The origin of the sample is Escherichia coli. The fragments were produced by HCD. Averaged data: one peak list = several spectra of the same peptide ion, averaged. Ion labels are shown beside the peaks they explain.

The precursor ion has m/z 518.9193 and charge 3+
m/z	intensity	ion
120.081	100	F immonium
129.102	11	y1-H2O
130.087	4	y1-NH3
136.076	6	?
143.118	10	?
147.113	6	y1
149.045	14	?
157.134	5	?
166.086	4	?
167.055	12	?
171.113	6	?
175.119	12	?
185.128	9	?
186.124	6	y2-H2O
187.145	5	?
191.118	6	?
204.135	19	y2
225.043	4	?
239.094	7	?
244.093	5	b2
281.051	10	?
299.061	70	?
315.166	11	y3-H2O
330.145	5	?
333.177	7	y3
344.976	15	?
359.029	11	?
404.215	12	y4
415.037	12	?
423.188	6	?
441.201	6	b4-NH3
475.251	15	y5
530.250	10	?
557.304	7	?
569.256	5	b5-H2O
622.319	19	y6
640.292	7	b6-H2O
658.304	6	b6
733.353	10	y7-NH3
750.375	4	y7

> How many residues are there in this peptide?
Peptide length = 14 residues.

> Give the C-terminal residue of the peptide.
K, that is, lysine.

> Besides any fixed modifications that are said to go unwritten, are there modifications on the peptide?
Negative.

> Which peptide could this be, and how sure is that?
QDLTEAFQFAAEGK, probability 99%